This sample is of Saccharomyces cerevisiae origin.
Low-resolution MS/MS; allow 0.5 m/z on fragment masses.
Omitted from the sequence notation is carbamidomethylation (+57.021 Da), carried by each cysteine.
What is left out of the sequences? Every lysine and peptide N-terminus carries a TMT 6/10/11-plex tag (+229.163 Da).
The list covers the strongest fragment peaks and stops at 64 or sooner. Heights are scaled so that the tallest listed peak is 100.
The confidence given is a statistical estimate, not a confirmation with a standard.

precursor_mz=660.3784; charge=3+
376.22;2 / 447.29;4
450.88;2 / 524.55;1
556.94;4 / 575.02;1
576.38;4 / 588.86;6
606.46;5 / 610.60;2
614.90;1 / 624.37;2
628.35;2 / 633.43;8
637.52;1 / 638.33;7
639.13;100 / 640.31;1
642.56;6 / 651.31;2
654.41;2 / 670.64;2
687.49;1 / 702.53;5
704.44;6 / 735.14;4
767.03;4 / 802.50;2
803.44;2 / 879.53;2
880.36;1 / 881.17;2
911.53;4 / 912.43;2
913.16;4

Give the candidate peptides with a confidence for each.
GKNAAM[Oxidation]EVQEAK (confidence 99%)

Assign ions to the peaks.
447.29,y2
576.38,y3
588.86,b7++
638.33,b8++
702.53,b9++
704.44,y4
767.03,b10++
802.50,b11++
803.44,y5

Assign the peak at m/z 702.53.
The ion b9++ accounts for m/z 702.53: the first 9 residues (GKNAAMEVQ), charge 2+.